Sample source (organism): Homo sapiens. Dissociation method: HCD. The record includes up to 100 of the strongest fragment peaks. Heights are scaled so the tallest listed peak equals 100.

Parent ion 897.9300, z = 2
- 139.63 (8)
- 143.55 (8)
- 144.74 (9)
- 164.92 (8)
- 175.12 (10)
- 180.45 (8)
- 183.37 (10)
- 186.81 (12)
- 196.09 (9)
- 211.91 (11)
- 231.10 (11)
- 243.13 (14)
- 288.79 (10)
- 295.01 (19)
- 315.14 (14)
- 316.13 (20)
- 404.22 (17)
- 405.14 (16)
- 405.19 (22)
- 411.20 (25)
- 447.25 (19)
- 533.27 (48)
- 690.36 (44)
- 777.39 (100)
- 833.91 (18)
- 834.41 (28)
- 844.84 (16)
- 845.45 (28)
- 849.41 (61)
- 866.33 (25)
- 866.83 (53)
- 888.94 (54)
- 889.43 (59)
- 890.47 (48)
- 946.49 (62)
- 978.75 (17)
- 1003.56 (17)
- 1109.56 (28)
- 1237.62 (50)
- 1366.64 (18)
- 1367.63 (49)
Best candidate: Q[Deamidated]WLEQYTQAIETAGR, probability 75% / QWLEQYTQAIETAGR picked at isotope +1, probability 10%
Protein: Lymphocyte-specific protein 1 (LSP1, P33241); Protein positions: 229-243
Annotation (top candidate): 175.12 (y1), 316.13 (b2), 404.22 (y4), 411.20 (b3-H2O), 533.27 (y5), 845.45 (y8), 888.94 (precursor-H2O++), 889.43 (precursor-NH3++), 946.49 (y9), 1109.56 (y10), 1237.62 (y11)